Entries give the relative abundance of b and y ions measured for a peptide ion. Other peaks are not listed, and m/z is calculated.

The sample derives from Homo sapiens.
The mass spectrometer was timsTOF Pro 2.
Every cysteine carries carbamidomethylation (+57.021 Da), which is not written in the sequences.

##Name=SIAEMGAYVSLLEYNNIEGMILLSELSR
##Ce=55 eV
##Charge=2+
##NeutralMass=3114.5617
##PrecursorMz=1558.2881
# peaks
mz:262.1510; RelativeIntensity:48; ion:y2 | mz:591.3097; RelativeIntensity:14; ion:y5 | mz:704.3937; RelativeIntensity:13; ion:y6 |
mz:817.4778; RelativeIntensity:62; ion:y7 | mz:922.4339; RelativeIntensity:12; ion:b9 | mz:1118.6238; RelativeIntensity:100; ion:y10 |
mz:1364.6766; RelativeIntensity:13; ion:b13 | mz:1474.7933; RelativeIntensity:31; ion:y13
END

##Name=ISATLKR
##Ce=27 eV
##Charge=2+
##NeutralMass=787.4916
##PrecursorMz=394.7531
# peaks
mz:272.1605; RelativeIntensity:14; ion:b3 | mz:303.2139; RelativeIntensity:53; ion:y2 | mz:416.2980; RelativeIntensity:100; ion:y3 |
mz:517.3456; RelativeIntensity:93; ion:y4 | mz:588.3828; RelativeIntensity:61; ion:y5 | mz:614.3872; RelativeIntensity:49; ion:b6
END

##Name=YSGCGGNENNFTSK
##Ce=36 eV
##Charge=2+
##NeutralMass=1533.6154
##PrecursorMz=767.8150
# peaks
mz:482.2609; RelativeIntensity:88; ion:y4 | mz:839.3893; RelativeIntensity:29; ion:y7 | mz:1010.4537; RelativeIntensity:100; ion:y9 |
mz:1067.4752; RelativeIntensity:52; ion:y10 | mz:1284.5273; RelativeIntensity:95; ion:y12
END

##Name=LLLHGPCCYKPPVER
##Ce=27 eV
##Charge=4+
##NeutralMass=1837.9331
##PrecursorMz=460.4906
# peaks
mz:299.1714; RelativeIntensity:39; ion:y5^2 | mz:363.2189; RelativeIntensity:18; ion:y6^2 | mz:403.2299; RelativeIntensity:7; ion:y3 |
mz:477.3184; RelativeIntensity:18; ion:b4 | mz:500.2827; RelativeIntensity:100; ion:y4 | mz:597.3355; RelativeIntensity:71; ion:y5 |
mz:604.7812; RelativeIntensity:37; ion:y9^2 | mz:653.3076; RelativeIntensity:22; ion:y10^2 | mz:681.8183; RelativeIntensity:7; ion:y11^2 |
mz:725.4304; RelativeIntensity:21; ion:y6 | mz:888.4938; RelativeIntensity:31; ion:y7 | mz:1048.5244; RelativeIntensity:37; ion:y8 |
mz:1208.5551; RelativeIntensity:19; ion:y9
END

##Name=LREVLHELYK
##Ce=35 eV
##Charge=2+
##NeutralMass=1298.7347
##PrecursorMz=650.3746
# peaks
mz:270.1924; RelativeIntensity:43; ion:b2 | mz:310.1761; RelativeIntensity:100; ion:y2 | mz:423.2602; RelativeIntensity:45; ion:y3 |
mz:552.3028; RelativeIntensity:9; ion:y4 | mz:611.3875; RelativeIntensity:23; ion:b5
END

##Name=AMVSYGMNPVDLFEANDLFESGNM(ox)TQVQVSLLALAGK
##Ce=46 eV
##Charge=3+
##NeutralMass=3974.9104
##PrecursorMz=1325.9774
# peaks
mz:275.1714; RelativeIntensity:12; ion:y3 | mz:388.2554; RelativeIntensity:23; ion:y4 | mz:459.2926; RelativeIntensity:74; ion:y5 |
mz:552.2487; RelativeIntensity:27; ion:b5 | mz:572.3766; RelativeIntensity:86; ion:y6 | mz:737.9185; RelativeIntensity:12; ion:y14^2 |
mz:740.3106; RelativeIntensity:12; ion:b7 | mz:772.4927; RelativeIntensity:58; ion:y8 | mz:823.4507; RelativeIntensity:59; ion:y16^2 |
mz:854.3535; RelativeIntensity:12; ion:b8 | mz:866.9667; RelativeIntensity:47; ion:y17^2 | mz:931.4880; RelativeIntensity:100; ion:y18^2 |
mz:999.6197; RelativeIntensity:11; ion:y10 | mz:1050.4747; RelativeIntensity:90; ion:b10 | mz:1098.6881; RelativeIntensity:60; ion:y11 |
mz:1165.5016; RelativeIntensity:11; ion:b11 | mz:1176.0992; RelativeIntensity:13; ion:y22^2 | mz:1211.6178; RelativeIntensity:70; ion:y23^2 |
mz:1226.7467; RelativeIntensity:11; ion:y12 | mz:1276.1390; RelativeIntensity:28; ion:y24^2 | mz:1278.5857; RelativeIntensity:12; ion:b12 |
mz:1327.7944; RelativeIntensity:29; ion:y13 | mz:1349.6732; RelativeIntensity:58; ion:y25^2 | mz:1406.2153; RelativeIntensity:58; ion:y26^2 |
mz:1463.7288; RelativeIntensity:58; ion:y27^2 | mz:1554.6967; RelativeIntensity:12; ion:b14 | mz:1561.7893; RelativeIntensity:26; ion:y29^2
END